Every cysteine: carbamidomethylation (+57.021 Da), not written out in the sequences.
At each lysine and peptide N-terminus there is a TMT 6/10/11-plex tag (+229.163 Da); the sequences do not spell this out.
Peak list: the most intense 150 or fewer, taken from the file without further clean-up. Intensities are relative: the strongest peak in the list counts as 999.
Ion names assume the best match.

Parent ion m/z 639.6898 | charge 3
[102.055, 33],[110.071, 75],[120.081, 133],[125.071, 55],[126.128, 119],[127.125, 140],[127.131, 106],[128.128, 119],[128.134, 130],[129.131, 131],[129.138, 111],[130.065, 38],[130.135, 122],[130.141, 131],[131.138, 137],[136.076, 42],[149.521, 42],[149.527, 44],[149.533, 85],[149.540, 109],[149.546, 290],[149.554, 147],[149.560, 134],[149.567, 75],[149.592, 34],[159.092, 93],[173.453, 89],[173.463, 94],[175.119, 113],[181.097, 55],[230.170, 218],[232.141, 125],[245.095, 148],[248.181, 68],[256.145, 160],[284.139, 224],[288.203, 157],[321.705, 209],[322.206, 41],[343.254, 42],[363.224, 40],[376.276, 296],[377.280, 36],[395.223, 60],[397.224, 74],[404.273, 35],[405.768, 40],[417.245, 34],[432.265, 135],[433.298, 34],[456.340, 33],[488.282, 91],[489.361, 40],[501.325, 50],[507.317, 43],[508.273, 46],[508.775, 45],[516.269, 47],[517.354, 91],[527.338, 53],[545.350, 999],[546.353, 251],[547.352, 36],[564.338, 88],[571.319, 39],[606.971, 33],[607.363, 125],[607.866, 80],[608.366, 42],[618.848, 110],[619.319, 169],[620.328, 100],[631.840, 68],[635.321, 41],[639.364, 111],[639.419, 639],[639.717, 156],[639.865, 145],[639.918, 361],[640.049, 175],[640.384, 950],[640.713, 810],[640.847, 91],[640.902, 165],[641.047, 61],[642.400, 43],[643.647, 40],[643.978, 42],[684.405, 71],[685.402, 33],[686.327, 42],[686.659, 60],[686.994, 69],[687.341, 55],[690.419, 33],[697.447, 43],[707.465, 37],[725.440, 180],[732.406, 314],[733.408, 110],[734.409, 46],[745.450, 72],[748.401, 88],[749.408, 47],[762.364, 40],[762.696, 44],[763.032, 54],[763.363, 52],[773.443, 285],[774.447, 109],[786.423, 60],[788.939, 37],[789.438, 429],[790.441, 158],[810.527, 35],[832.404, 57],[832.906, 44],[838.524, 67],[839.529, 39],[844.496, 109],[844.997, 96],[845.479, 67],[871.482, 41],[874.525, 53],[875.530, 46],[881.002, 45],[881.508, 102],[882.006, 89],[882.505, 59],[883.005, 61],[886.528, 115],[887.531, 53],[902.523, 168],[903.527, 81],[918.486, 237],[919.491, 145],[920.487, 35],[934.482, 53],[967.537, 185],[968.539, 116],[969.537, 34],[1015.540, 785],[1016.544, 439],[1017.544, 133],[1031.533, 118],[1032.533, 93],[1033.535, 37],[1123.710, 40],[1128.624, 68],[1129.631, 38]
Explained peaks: imm E = 102.055, reporter = 126.128, reporter = 127.125, reporter = 127.131, reporter = 128.128, reporter = 128.134, reporter = 129.131, reporter = 129.138, reporter = 130.135, reporter = 130.141, reporter = 131.138, imm W = 159.092, y1 = 175.119, intact tag = 230.170, y2 = 288.203, int(LPW) = 397.224, a2 = 404.273, y3 = 417.245, b2 = 432.265, y4 = 488.282, y8++ = 508.273, y8++ isotope = 508.775, a3 = 517.354, b3-H2O = 527.338, b3 = 545.350, b3 isotope = 546.353, b3 2nd isotope = 547.352, y5 = 619.319, y5 isotope = 620.328, b4 = 642.400, b5-CH4SO = 725.440, y6 = 732.406, y6 isotope = 733.408, y6 2nd isotope = 734.409, b5 = 789.438, b5 isotope = 790.441, b6-CH4SO = 838.524, b6-CH4SO isotope = 839.529, a6 = 874.525, a6 isotope = 875.530, b6 = 902.523, b6 isotope = 903.527, y7 = 918.486, y7 isotope = 919.491, y7 2nd isotope = 920.487, y8 = 1015.540, y8 isotope = 1016.544, y8 2nd isotope = 1017.544, y9 = 1128.624, y9 isotope = 1129.631
Leading candidate: TTLPM[+15.9949]LPWLMAEIR (very strong)
PTMs: oxidation on M5 | Formula: C85[13C]4H146N19[15N]O22S2 | Precursor error: +0.5 ppm | Matched intensity: 42% | Bonds covered: 12 of 13 | Protein's organism: Homo sapiens | Order taken from the database: T1-T2

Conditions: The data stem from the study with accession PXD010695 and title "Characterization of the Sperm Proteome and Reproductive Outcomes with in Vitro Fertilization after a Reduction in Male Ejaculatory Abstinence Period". Sample organism: Homo sapiens. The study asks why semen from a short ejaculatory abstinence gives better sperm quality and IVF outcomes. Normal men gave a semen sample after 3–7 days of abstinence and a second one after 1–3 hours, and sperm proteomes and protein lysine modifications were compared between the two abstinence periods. Sample conditions: material: sperm from semen; clinical group: normal. The digestion used trypsin. Run on Orbitrap Fusion, fragmented with HCD.